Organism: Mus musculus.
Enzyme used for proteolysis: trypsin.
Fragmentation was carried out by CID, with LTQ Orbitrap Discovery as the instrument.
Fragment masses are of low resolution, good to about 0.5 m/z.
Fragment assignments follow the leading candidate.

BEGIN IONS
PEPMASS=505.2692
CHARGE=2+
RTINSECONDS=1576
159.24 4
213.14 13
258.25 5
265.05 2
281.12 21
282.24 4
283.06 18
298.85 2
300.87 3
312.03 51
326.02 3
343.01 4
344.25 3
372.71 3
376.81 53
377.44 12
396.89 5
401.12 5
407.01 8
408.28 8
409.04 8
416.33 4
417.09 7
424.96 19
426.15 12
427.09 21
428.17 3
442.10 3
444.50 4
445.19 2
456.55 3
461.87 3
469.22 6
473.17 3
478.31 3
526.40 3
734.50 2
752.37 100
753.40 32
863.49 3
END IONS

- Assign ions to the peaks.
  752.37	y6
376.81	y6(2+)
753.40	y6 isotope
258.25	b3
159.24	b2
526.40	y4
863.49	b8
734.50	y6-H2O

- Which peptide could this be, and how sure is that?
  TGVPEEHIK - 0.98

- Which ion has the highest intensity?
  m/z 752.37 is identified as y6, representing the last 6 residues (PEEHIK), charge 1+.